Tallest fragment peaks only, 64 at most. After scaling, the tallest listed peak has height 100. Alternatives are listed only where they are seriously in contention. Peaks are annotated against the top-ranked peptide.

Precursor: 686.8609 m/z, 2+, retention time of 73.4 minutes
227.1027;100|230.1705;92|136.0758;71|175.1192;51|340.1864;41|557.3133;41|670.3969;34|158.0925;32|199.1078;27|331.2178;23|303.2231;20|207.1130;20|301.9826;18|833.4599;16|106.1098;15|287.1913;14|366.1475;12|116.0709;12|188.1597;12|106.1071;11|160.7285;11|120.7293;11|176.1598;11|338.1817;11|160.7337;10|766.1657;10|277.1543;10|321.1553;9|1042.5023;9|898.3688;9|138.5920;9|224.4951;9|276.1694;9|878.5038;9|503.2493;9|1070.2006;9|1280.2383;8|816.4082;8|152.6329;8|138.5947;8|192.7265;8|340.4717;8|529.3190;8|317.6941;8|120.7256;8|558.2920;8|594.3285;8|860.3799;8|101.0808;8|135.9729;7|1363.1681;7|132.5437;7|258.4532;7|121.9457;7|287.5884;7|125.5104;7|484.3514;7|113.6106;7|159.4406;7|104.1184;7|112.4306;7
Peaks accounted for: 175.1192: y1+, 338.1817: y2+, 816.4082: y6+, 1042.5023: y8+, 331.2178: b1+, 557.3133: b3+, 670.3969: b4+, 833.4599: b5+, 158.0925: y1-NH3+, 321.1553: y2-NH3+, 303.2231: a1+, 529.3190: a3+, 340.1864: int(PEI), 366.1475: int(YMA), 503.2493: int(PEIY), 136.0758: imm Y, 230.1705: tag ion
Assignment: (tmt)-TPEIYMAYR, probability 99%
PTMs: a TMT 6/10/11-plex tag on the N-terminus
Molecular formula: C60[13C]4H98N13[15N]O17S
Bond coverage: 6 of 8
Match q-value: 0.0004
From protein: Brahma associated protein 155 kDa (mor, Q9VF03)
Position in protein: 484-492
Protein's organism: Drosophila melanogaster
Neutral mass: 1371.707 Da

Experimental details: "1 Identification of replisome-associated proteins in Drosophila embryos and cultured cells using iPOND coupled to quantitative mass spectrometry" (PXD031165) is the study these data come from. The sample derives from Drosophila melanogaster. Enzymatic digestion was performed using trypsin. MS/MS fragmentation: HCD.